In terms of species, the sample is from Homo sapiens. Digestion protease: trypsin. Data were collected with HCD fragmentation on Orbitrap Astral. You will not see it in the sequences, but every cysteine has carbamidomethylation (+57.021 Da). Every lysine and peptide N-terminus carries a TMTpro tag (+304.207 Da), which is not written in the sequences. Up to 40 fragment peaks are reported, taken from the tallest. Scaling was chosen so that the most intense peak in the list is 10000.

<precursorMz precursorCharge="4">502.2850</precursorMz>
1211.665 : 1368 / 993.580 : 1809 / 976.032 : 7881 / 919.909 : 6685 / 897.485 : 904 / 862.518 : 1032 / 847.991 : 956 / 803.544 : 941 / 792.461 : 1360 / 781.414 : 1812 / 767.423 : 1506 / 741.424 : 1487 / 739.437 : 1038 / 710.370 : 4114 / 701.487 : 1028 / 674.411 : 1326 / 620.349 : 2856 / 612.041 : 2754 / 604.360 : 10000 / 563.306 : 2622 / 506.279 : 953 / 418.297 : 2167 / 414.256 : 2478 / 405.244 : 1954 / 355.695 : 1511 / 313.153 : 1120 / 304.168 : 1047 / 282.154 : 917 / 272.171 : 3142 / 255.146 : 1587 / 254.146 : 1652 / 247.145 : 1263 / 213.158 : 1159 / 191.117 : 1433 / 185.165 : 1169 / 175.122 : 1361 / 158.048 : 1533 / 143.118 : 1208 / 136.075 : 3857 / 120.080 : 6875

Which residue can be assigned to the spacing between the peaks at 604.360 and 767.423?
The separation is 163.063, consistent with tyrosine (Y) at residue mass 163.063.

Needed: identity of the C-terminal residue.
R (arginine).

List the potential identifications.
LADYFVLVAFGPHPR
How sure: 99%

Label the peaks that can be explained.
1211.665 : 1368 ? / 993.580 : 1809 y9 / 976.032 : 7881 ? / 919.909 : 6685 ? / 897.485 : 904 ? / 862.518 : 1032 ? / 847.991 : 956 ? / 803.544 : 941 ? / 792.461 : 1360 ? / 781.414 : 1812 y7 / 767.423 : 1506 b4 / 741.424 : 1487 ? / 739.437 : 1038 ? / 710.370 : 4114 y6 / 701.487 : 1028 ? / 674.411 : 1326 ? / 620.349 : 2856 y11^2+ / 612.041 : 2754 ? / 604.360 : 10000 b3 / 563.306 : 2622 y5 / 506.279 : 953 y4 / 418.297 : 2167 b1 / 414.256 : 2478 ? / 405.244 : 1954 ? / 355.695 : 1511 y6^2+ / 313.153 : 1120 ? / 304.168 : 1047 ? / 282.154 : 917 y5^2+ / 272.171 : 3142 y2 / 255.146 : 1587 y2-NH3 / 254.146 : 1652 ? / 247.145 : 1263 FV internal / 213.158 : 1159 VL internal / 191.117 : 1433 ? / 185.165 : 1169 VL-CO internal / 175.122 : 1361 y1 / 158.048 : 1533 ? / 143.118 : 1208 ? / 136.075 : 3857 immonium Y / 120.080 : 6875 immonium F

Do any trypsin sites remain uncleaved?
None were missed.

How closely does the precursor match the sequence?
The expected m/z is 502.2850, making the error -0.1 ppm.